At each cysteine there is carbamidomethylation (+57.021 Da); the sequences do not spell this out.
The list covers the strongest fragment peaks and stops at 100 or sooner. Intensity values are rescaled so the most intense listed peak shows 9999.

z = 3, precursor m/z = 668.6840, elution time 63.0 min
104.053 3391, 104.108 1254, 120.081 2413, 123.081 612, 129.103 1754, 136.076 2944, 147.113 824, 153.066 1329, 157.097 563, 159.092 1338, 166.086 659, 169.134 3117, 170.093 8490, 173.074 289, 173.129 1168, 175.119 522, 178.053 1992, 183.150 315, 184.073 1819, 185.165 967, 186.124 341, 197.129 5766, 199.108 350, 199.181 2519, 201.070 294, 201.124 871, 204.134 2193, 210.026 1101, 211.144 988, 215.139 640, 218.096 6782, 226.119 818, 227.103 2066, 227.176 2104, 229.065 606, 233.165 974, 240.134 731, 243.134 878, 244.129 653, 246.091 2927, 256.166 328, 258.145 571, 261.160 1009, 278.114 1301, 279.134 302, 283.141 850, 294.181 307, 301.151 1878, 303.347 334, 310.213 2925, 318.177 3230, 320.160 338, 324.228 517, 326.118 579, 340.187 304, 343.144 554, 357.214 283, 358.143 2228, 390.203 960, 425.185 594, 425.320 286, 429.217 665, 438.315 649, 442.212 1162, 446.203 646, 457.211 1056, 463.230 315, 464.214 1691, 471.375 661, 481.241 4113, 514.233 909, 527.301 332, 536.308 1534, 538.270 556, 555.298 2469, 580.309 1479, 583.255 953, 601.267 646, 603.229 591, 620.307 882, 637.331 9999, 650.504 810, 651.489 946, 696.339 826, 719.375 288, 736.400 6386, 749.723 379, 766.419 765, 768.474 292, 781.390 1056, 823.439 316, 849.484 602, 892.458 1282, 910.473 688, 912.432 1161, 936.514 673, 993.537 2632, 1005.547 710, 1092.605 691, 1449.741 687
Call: NMPVLPEMVGSIVGVYNGK (confidence 0.99)
Modifications: none; Explained intensity: 68%; From protein: 40S ribosomal protein S15 (BOX15_Mlig001018g10, A0A267ENC9); Residues: 81-99; Protein's organism: Macrostomum lignano; Neutral mass: 2003.030 Da
Peak assignments:
  637.331 y6
  218.096 a2
  736.400 y7
  197.129 internal PV
  481.241 y4
  104.053 immonium M
  318.177 y3
  169.134 internal PV-CO
  136.076 immonium Y
  246.091 b2
  310.213 internal PVL
  993.537 y10
  555.298 b5
  358.143 internal PEM
  204.134 y2
  227.103 internal PE
  301.151 y3-NH3
  129.103 y1-H2O
  464.214 y4-NH3
  536.308 internal PVLPE
  580.309 y5
  278.114 internal YN
  173.129 internal SI-CO
  442.212 b4
  912.432 b8
  457.211 internal PEMV
  781.390 b7
  211.144 internal LP
  514.233 internal PEMVG
  620.307 y6-NH3
  201.124 internal SI
  147.113 y1
  226.119 internal VGS-H2O
  240.134 internal GSI-H2O
  1092.605 y11
  1449.741 y14
  936.514 y9
  244.129 internal VGS
  601.267 internal PEMVGS
  229.065 b2-NH3
  849.484 y8
  425.185 b4-NH3
  326.118 b3-NH3
  258.145 internal GSI
  157.097 internal VG
  538.270 b5-NH3
  343.144 b3
  199.108 internal PE-CO
  186.124 y2-H2O
  320.160 internal GVY
  527.301 a5
  256.166 internal VGV
  463.230 y4-H2O
  183.150 internal LP-CO
  340.187 internal LPE
  719.375 y7-NH3
  357.214 internal VGSI

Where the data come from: Species of origin: Macrostomum lignano. Sample details: strain: DV1; material: tail tissue; extract: deglycosylated. The sample was digested using trypsin. Data were collected with HCD fragmentation on Q Exactive.